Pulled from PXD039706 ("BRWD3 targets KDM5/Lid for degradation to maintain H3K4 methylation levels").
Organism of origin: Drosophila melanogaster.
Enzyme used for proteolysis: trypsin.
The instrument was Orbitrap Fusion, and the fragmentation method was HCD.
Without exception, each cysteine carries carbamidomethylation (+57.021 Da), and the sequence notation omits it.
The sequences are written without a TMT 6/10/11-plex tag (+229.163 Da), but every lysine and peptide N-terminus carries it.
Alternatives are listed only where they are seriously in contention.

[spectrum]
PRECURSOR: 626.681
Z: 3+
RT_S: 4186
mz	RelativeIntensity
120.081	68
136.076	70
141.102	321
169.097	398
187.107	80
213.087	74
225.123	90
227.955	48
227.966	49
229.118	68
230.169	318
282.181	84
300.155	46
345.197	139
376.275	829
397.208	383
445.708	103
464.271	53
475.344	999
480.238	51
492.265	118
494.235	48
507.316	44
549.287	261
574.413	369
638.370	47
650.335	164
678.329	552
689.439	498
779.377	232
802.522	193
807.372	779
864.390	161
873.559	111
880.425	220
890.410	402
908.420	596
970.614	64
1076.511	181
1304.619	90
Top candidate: DFGEETPALDVVK (confident)
Formula: C79[13C]8H138N16[15N]2O27
Calculated monoisotopic mass: 1877.0188 Da
Matched intensity: 91%
Bond coverage: 12 of 12
From protein: Small ribosomal subunit protein eS12 (RpS12, P80455)
Protein positions: 120-132
Order taken from the database: none
What each peak is: 376.275 [y1 +K]; 475.344 [y2 +V]; 574.413 [y3 +V]; 689.439 [y4 +D]; 802.522 [y5 +L]; 873.559 [y6 +A]; 970.614 [y7 +P]; 345.197 [b1 +D]; 492.265 [b2 +F]; 549.287 [b3 +G]; 678.329 [b4 +E]; 807.372 [b5 +E]; 908.420 [b6 +T]; 1076.511 [b8 +PA]; 1304.619 [b10 +LD]; 890.410 [b6-H2O]; 464.271 [a2]; 650.335 [a4]; 779.377 [a5]; 880.425 [a6]; 141.102 [internal PA-CO]; 169.097 [internal PA]; 229.118 [internal LD]; 282.181 [internal PAL]; 300.155 [internal ALD]; 397.208 [internal PALD]; 120.081 [imm F]; 230.169 [intact tag]